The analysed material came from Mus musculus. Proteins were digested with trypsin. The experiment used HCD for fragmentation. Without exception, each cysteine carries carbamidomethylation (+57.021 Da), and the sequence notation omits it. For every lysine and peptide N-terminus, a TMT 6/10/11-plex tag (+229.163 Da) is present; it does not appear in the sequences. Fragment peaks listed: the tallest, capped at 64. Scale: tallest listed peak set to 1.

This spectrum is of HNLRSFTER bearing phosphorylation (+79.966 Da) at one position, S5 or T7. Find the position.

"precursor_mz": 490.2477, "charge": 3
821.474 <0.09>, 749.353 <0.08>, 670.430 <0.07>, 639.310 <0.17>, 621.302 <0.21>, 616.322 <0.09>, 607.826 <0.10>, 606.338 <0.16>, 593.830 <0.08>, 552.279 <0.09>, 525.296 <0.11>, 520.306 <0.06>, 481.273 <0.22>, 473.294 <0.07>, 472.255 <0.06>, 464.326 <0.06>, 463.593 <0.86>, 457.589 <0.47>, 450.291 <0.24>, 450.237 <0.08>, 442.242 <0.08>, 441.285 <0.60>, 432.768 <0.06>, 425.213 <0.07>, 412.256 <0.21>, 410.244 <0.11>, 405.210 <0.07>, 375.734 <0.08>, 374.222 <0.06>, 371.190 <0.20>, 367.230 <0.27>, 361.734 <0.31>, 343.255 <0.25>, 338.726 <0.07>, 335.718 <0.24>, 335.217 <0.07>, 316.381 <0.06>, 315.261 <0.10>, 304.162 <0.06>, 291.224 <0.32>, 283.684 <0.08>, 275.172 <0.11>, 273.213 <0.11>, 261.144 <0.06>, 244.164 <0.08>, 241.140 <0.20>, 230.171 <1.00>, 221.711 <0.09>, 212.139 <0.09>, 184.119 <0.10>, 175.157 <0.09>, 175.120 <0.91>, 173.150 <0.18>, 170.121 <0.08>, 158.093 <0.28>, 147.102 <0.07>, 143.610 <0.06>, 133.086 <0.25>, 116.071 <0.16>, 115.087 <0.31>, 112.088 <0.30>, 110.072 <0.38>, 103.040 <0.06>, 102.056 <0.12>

The ions y3 at 405.210 and y4 at 552.279 fit S5 and not T7. The site is S5, and the peptide is written HNLRS(ph)FTER.

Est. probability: 0.99
Peak labels: immonium E (102.06) | immonium H (110.07) | immonium R-NH3 (112.09) | y1-NH3 (158.09) | y1 (175.12) | b1 2+ (184.12) | whole tag (230.17) | b2 2+ (241.14) | y2 (304.16) | b1 (367.23) | b4 2+ (375.73) | y3 (405.21) | b5-H3PO4 2+ (410.24) | prec-H3PO4 3+ (457.59) | b2 (481.27) | y4 (552.28) | y5-H3PO4 (621.30)